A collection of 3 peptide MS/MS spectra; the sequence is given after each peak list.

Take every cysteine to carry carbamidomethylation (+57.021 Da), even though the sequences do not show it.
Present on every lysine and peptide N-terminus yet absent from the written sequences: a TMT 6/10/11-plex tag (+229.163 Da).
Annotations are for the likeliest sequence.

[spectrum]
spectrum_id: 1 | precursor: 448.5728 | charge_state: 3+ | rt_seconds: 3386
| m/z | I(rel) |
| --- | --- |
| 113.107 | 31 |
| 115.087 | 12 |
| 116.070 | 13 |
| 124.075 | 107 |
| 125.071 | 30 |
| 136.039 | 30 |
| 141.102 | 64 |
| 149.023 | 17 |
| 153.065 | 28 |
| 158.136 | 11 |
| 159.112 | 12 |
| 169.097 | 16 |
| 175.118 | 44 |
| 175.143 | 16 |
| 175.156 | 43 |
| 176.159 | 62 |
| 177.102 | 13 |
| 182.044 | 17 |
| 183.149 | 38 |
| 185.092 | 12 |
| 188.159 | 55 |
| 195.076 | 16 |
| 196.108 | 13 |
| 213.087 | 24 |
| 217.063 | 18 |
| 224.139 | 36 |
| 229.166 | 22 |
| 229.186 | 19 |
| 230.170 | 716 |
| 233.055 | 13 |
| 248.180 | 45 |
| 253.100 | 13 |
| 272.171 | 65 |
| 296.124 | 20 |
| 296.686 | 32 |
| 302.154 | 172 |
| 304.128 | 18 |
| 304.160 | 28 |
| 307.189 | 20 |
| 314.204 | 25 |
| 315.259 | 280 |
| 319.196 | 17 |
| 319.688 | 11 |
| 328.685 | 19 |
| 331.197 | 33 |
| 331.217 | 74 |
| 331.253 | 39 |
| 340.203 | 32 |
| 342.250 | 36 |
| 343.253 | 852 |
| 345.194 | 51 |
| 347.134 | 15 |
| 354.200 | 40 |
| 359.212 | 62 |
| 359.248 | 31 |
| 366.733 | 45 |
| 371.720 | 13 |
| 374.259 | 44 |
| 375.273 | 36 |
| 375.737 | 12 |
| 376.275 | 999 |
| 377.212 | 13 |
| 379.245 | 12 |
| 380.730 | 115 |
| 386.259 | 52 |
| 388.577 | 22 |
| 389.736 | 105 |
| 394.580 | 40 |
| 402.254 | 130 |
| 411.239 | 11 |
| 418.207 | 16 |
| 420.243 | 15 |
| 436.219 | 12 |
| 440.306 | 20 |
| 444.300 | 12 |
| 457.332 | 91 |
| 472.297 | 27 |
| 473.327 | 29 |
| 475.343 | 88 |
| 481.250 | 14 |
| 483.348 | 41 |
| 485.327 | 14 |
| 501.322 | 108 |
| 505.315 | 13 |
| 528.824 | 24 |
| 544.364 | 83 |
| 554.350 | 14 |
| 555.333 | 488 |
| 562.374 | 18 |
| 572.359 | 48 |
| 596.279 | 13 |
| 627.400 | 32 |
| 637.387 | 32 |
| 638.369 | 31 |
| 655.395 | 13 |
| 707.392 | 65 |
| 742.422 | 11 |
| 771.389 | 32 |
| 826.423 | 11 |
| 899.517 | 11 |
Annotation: 185.092 (internal-PD-CO); 213.087 (internal-PD); 230.170 (cleaved tag); 315.259 (a(1)); 343.253 (b(1)); 359.248 (y(1)-NH3); 376.275 (y(1)); 440.306 (b(2)); 457.332 (y(2)-H2O); 475.343 (y(2)); 544.364 (y(3)-H3PO4); 555.333 (b(3)); 638.369 (b(4)-CH4SO); 771.389 (b(5)-H3PO4)
First choice: LPDM[+15.9949]S[+79.9663]VK, probability 0.99
Mass error: -0.6 ppm; Share of listed intensity explained: 56%; Backbone bonds with an ion: 5 of 6; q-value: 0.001; Protein: Neuroblast differentiation-associated protein AHNAK (AHNAK, Q09666); Position in protein: 687-693; Protein's organism: Homo sapiens

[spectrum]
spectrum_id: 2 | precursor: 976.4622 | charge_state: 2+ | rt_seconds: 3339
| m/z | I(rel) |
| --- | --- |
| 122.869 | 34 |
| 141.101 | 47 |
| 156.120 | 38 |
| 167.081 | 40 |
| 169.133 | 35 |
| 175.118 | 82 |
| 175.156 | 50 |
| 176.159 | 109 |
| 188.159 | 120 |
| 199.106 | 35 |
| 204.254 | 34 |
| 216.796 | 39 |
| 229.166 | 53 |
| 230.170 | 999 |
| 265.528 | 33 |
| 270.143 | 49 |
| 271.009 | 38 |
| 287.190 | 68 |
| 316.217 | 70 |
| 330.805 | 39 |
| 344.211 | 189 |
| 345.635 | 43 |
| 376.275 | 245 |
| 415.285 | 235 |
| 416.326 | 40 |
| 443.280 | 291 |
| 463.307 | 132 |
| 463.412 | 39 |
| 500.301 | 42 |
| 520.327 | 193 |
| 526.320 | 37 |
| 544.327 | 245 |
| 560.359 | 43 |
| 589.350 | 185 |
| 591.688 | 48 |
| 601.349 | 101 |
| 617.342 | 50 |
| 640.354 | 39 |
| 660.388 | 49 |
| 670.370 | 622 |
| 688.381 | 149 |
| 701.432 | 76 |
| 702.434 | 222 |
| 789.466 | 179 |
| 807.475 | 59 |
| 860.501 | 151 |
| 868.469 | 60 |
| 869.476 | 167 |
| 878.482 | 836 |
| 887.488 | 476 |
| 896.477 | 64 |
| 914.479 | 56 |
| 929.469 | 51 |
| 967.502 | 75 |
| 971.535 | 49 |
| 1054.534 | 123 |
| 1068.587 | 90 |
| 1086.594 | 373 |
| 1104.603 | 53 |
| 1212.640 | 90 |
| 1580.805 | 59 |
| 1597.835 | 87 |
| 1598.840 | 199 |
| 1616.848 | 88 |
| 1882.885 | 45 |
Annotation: 230.170 (cleaved tag); 287.190 (b(1)); 316.217 (a(2)); 344.211 (b(2)); 376.275 (y(1)); 415.285 (a(3)); 443.280 (b(3)); 463.307 (y(2)); 520.327 (y(3)); 526.320 (b(4)-H2O); 544.327 (b(4)); 589.350 (y(4)-H3PO4); 601.349 (b(5)); 670.370 (b(6)-H3PO4); 702.434 (y(5)-H3PO4); 789.466 (y(6)-H3PO4); 860.501 (y(7)-H3PO4); 967.502 (b(9)-H3PO4); 1054.534 (b(10)-H3PO4); 1086.594 (y(9)-H3PO4)
First choice: GGVTGS[+79.9663]PEASIS[+79.9663]GSK, probability 0.99
Mass error: -0.4 ppm; Share of listed intensity explained: 54%; Backbone bonds with an ion: 8 of 14; Protein: Neuroblast differentiation-associated protein AHNAK (AHNAK, Q09666); Position in protein: 5726-5740; Protein's organism: Homo sapiens

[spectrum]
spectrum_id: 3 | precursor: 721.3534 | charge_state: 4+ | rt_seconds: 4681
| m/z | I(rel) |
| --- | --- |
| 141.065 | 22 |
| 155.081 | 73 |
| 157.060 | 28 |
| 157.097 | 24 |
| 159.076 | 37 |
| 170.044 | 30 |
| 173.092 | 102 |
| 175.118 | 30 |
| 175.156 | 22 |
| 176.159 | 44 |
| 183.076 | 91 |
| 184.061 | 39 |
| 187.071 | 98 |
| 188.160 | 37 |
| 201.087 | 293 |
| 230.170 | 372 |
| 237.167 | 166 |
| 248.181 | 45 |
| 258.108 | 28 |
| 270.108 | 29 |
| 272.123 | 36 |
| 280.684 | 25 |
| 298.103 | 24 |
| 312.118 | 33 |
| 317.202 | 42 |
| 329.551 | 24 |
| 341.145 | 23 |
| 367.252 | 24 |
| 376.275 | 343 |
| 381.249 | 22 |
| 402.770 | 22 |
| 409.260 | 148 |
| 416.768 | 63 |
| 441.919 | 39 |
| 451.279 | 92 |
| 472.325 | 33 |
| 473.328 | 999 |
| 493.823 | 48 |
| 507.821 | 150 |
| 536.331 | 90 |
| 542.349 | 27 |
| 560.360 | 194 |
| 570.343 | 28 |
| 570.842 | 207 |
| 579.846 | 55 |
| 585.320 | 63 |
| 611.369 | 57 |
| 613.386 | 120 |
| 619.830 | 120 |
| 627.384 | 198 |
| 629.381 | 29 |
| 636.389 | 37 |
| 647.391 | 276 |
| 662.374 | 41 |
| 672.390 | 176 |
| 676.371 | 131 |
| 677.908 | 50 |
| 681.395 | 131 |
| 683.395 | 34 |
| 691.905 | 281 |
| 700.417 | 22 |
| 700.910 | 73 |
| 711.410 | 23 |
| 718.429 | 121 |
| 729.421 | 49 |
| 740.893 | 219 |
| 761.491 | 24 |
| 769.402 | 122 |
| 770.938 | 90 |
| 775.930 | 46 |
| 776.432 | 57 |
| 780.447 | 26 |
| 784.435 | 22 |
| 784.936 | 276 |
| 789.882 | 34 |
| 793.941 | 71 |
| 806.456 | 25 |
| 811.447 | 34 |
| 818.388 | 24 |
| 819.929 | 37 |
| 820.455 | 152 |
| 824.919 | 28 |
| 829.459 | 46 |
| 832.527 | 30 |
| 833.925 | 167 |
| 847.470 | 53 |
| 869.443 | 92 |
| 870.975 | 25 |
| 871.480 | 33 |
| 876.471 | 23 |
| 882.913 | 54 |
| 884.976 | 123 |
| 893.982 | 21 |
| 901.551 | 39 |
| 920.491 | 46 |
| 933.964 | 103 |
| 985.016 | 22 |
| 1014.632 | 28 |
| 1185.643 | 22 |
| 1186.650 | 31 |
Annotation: 141.065 (internal-AS-H2O); 159.076 (internal-AS); 173.092 (internal-EA-CO); 183.076 (internal-EA-H2O); 187.071 (internal-EG); 201.087 (internal-EA); 230.170 (cleaved tag); 237.167 (y(2)^2); 258.108 (internal-GEA); 272.123 (internal-AEA); 280.684 (y(3)^2); 317.202 (b(1)); 376.275 (y(1)); 381.249 (b(3)^2); 416.768 (b(4)^2); 451.279 (b(5)-H3PO4^2); 473.328 (y(2)); 507.821 (b(6)-H3PO4^2); 536.331 (b(7)-H3PO4^2); 542.349 (y(3)-H2O); 560.360 (y(3)); 585.320 (b(7)^2); 619.830 (b(8)-H3PO4^2); 629.381 (y(4)-H2O); 647.391 (y(4)); 676.371 (b(9)-H3PO4^2); 700.417 (y(5)-H2O); 718.429 (y(5)); 740.893 (b(10)-H3PO4^2); 761.491 (b(3)); 769.402 (b(11)-H3PO4^2); 789.882 (b(10)^2); 818.388 (b(11)^2); 829.459 (y(6)-H2O); 832.527 (b(4)); 833.925 (b(12)-H3PO4^2); 847.470 (y(6)); 869.443 (b(13)-H3PO4^2); 882.913 (b(12)^2); 901.551 (b(5)-H3PO4); 933.964 (b(14)-H3PO4^2); 1014.632 (b(6)-H3PO4)
First choice: SSKAS[+79.9663]LGS[+79.9663]LEGEAEAEASSPK, probability 0.99
Mass error: -4.3 ppm; Share of listed intensity explained: 59%; Backbone bonds with an ion: 13 of 20; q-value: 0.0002; Protein: Neuroblast differentiation-associated protein AHNAK (AHNAK, Q09666); Position in protein: 5745-5765; Protein's organism: Homo sapiens

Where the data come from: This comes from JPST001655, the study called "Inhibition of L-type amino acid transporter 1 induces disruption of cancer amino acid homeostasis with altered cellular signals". Organism(s): Homo sapiens. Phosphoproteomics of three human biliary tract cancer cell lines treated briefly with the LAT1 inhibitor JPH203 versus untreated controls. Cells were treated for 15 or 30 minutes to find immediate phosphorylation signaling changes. Digestion was done with trypsin. Data were collected on Q Exactive.